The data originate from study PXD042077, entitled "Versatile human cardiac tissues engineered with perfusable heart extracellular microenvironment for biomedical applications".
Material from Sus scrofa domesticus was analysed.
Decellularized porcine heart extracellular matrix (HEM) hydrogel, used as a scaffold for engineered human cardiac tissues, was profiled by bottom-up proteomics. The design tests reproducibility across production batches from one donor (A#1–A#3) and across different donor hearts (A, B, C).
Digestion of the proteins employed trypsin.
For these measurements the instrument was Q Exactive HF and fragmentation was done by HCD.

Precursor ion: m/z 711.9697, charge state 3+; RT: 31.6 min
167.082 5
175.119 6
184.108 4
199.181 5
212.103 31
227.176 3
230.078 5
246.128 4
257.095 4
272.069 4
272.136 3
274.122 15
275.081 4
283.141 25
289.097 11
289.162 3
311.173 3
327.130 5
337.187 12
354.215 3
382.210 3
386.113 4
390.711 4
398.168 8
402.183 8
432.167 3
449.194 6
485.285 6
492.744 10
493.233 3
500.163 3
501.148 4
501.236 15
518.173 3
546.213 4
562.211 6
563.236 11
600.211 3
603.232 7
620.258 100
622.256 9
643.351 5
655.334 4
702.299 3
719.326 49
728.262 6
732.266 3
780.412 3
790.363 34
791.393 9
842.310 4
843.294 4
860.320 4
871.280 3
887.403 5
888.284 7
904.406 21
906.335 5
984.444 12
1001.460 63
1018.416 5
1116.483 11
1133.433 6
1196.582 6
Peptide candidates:
#1 LC(cam)QC(cam)NDNIDPNAVGNC(cam)NR, very strong
Mods: carbamidomethylation on C2, carbamidomethylation on C4 and carbamidomethylation on C16 | Elemental formula: C81H132N30O32S3 | Theoretical neutral mass: 2132.8786 Da | Error: +4.1 ppm | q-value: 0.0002
Annotated peaks:
y1 175.119
y2 289.162
y3 449.194
y4 563.236
y5 620.258
y6 719.326
y7 790.363
y8 904.406
y9 1001.460
y9 2+ 501.236
y10 1116.483
b2 274.122
b3 402.183
b4 562.211
b8 1018.416
b9 1133.433
y2-NH3 272.136
y3-NH3 432.167
y4-NH3 546.213
y5-NH3 603.232
y6-NH3 702.299
a2 246.128
internal-PN-CO 184.108
internal-PN 212.103
internal-ND 230.078
internal-C(cam)N 275.081
internal-PNA 283.141
internal-C(cam)Q 289.097
internal-DPN 327.130
internal-PNAV 382.210
internal-DPNA 398.168